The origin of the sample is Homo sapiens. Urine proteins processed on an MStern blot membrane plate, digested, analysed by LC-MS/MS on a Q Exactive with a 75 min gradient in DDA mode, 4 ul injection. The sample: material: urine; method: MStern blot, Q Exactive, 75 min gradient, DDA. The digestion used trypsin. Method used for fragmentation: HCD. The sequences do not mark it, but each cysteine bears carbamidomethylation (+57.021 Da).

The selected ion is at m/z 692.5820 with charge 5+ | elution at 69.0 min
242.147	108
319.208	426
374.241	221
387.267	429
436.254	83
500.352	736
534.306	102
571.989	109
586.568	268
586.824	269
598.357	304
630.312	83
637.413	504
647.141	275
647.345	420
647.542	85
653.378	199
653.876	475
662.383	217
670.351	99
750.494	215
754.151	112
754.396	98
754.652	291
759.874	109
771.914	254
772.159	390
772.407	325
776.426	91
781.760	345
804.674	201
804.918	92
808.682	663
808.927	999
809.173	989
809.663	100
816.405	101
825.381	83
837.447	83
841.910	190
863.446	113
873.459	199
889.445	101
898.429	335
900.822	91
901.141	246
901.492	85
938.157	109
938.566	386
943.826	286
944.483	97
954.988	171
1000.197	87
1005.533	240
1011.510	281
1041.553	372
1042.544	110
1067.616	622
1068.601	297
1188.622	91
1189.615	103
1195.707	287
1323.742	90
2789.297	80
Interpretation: LIFAGKQLEDGRTLSDYNIQKESTLHLVLR as its M+1 isotope
Conf.: probable
Could also be: none in contention
Modified residues: none
Chemical formula: C154H253N43O47
Matched intensity: 44%
Order not fixed by the main ion series: A4-Q7, L8-D10, R12-D16, Y17-N18, S23-T24, V28-R30
Fragment annotation:
y(3): 387.267
y(4): 500.352
y(5): 637.413
y(5)(2+): 319.208
y(6): 750.494
y(8): 938.566
y(9): 1067.616
y(9)(2+): 534.306
y(10): 1195.707
y(10)(2+): 598.357
y(11)(2+): 662.383
y(14)(3+): 571.989
y(20)(3+): 781.760
y(23)(3+): 900.822
y(28)(5+): 647.141
b(3): 374.241
b(11)(2+): 586.824
b(18)(2+): 1011.510
y(11)-H2O(2+): 653.378
y(11)-NH3(2+): 653.876
y(28)(5+) isotope: 647.345
y(28)(5+) 2nd isotope: 647.542